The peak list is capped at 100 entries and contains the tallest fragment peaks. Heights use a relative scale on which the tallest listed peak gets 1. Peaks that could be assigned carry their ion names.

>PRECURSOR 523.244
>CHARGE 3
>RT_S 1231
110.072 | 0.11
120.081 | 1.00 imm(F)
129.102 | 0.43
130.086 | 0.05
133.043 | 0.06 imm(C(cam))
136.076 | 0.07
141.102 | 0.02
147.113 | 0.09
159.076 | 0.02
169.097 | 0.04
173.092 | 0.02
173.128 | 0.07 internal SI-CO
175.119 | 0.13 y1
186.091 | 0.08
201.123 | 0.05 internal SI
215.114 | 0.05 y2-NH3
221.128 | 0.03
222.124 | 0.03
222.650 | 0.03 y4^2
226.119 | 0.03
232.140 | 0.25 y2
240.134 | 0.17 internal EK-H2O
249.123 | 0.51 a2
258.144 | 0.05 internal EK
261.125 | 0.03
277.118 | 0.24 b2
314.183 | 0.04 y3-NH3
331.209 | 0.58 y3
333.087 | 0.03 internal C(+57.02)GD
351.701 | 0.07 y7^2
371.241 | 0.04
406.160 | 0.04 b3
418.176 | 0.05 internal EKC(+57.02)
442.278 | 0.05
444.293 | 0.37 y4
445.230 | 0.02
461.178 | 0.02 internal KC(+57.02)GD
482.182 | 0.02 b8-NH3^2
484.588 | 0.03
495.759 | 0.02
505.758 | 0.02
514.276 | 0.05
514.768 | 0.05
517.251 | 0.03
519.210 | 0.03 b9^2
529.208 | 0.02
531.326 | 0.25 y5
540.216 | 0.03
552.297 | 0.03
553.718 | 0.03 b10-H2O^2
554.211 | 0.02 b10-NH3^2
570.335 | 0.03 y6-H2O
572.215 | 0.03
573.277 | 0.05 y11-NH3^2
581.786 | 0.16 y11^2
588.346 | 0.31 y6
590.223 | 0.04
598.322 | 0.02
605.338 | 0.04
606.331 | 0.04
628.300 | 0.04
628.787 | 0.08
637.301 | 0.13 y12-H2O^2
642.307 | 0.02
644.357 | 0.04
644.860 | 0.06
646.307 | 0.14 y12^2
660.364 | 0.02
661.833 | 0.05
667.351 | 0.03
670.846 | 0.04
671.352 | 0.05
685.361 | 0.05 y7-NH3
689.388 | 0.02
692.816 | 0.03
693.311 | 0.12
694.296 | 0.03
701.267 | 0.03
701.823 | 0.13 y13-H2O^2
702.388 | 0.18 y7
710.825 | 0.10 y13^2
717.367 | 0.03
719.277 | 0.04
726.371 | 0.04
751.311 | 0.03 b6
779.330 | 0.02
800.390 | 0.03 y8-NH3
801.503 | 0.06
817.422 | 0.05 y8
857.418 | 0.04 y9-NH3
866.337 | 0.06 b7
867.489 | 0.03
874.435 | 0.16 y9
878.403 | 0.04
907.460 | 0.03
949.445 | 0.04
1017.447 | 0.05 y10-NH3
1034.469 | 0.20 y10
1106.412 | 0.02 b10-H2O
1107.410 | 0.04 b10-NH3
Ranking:
1. FEEKC(+57.02)GDNGSIVGR (near certain)
Theoretical neutral mass: 1566.7097 Da
Observed mass: 1566.710 Da
Order not shown by the fragments: none

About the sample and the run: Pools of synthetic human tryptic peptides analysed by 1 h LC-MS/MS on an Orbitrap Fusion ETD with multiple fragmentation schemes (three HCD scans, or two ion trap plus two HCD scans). Sample details: run type: standard. Fragmentation used: HCD. Sample: chemically synthesised peptides.